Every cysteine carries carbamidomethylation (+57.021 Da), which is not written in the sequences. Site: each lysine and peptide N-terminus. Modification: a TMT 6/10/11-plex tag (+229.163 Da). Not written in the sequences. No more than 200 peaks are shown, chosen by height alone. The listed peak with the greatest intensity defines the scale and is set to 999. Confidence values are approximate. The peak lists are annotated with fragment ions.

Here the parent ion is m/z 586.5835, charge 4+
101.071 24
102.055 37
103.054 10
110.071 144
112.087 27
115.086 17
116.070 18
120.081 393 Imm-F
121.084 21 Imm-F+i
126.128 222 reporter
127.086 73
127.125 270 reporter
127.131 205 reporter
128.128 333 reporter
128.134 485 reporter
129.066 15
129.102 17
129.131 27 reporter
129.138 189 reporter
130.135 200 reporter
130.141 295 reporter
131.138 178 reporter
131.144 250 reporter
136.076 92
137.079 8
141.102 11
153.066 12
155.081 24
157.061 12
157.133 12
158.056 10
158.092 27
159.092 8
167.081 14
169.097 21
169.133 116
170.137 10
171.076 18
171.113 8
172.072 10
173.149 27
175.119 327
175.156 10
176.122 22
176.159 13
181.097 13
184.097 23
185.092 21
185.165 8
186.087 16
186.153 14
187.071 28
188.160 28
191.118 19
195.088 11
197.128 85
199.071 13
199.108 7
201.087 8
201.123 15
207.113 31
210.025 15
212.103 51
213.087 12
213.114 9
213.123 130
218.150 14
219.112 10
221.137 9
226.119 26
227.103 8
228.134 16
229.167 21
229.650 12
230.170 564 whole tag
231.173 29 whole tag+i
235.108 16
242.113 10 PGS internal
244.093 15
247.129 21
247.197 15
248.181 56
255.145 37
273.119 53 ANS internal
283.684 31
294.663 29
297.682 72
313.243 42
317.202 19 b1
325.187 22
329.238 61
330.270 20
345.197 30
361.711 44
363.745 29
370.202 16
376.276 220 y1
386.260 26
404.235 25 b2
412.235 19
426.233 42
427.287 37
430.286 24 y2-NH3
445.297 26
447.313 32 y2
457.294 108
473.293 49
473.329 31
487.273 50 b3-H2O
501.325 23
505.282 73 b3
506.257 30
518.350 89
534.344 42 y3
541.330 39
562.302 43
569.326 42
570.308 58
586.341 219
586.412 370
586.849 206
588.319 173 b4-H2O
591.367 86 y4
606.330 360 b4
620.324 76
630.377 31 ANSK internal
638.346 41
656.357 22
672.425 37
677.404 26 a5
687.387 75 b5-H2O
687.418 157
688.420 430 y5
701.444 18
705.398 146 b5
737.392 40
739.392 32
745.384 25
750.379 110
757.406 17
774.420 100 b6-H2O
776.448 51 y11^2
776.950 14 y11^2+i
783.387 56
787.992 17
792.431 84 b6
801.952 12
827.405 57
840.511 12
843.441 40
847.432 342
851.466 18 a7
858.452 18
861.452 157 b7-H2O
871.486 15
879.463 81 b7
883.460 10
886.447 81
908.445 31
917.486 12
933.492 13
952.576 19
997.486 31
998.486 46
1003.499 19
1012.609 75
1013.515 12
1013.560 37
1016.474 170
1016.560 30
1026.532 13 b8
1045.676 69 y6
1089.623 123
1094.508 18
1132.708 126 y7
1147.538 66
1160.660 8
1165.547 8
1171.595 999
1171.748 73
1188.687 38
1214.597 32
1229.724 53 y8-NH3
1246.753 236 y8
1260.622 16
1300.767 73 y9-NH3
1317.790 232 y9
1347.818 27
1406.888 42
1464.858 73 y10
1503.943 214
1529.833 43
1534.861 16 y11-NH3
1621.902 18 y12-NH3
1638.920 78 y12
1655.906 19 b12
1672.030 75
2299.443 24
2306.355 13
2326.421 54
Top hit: SSTTVSSFANSKPGSAK (confidence 0.99)
PTMs: only the fixed ones; Calculated monoisotopic mass: 2342.3050 Da; Mass error: -0.1 ppm; Intensity explained: 49%; Cleavages seen: 16 of 16; Observed mass: 2342.305 Da

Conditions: organism=Homo sapiens. Sample details: material: esophageal biopsy; multiplexed: Barrett's esophagus, paired adjacent normal and non-Barrett's control biopsies. Proteolytic enzyme: trypsin. MS used: Q Exactive HF-X. Fragment peaks have been charge-reduced to 1+ wherever their charge could be determined.